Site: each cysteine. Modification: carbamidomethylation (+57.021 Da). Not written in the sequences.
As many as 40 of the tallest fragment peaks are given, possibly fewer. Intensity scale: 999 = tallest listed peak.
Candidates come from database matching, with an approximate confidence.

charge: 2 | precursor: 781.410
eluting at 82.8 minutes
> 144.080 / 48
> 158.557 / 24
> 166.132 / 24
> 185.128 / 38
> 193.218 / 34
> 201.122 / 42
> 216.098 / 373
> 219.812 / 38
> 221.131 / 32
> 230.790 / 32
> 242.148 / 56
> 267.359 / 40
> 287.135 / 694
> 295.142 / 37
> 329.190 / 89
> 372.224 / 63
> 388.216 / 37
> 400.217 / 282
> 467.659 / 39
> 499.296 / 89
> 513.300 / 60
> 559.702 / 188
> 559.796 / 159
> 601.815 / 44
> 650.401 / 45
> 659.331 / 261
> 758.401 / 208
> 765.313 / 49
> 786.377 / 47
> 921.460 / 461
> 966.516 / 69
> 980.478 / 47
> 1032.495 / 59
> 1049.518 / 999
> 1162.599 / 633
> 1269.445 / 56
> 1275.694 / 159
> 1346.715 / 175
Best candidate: SQALIQYVCGLGPR
How sure: 99%
Calculated monoisotopic mass: 1560.8082 Da; Share of listed intensity explained: 81%; Cleavages seen: 9 of 13; Protein match: Transcription elongation factor SPT6 (SUPT6H, Q7KZ85); Protein positions: 982-995; Organism: Homo sapiens; Measured neutral mass: 1560.805 Da; Stretches of unproven order: S1-Q2, G10-L11, G12-R14
Fragment matches: y9 (1049.518), b3 (287.135), y10 (1162.599), y8 (921.460), b2 (216.098), b4 (400.217), y6 (659.331), y7 (758.401), y12 (1346.715), y11 (1275.694), y5 (499.296), y3 (329.190), a4 (372.224), b5 (513.300), y9-NH3 (1032.495), internal IQ (242.148), internal AL (185.128)

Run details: Species sampled: Homo sapiens. Recorded for this sample: strain: NB4; material: cells; medium: RPMI-1640; method: label-free nanoLC-MS/MS, Q Exactive, Top10 HCD. Fragmentation was done with HCD.